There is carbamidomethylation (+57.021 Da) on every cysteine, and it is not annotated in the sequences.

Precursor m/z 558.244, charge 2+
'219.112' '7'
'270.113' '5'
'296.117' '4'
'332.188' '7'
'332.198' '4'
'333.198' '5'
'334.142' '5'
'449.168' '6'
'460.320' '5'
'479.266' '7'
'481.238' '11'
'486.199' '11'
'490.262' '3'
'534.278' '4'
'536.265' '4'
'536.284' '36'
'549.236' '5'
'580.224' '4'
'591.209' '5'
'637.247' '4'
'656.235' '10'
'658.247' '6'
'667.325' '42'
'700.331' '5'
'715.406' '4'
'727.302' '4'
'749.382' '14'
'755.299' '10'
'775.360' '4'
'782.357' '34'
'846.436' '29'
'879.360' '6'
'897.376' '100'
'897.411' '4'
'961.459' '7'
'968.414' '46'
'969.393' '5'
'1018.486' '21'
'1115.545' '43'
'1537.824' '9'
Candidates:
- FADDMGFGGAK - 0.99
Explained intensity: 56% | Backbone bonds with an ion: 8 of 10 | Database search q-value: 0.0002
Fragment matches:
| m/z | ion |
|---|---|
| 332.188 | y4 |
| 479.266 | y5 |
| 536.284 | y6 |
| 667.325 | y7 |
| 782.357 | y8 |
| 897.376 | y9 |
| 968.414 | y10 |
| 219.112 | b2 |
| 334.142 | b3 |
| 449.168 | b4 |
| 969.393 | b10 |
| 879.360 | y9-18 |
| 549.236 | parent-18^2+ |

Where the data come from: This one is from Adineta vaga. Sample conditions: material: whole animal soluble protein extract. The enzyme used for digestion was trypsin. Spectra from timsTOF Pro.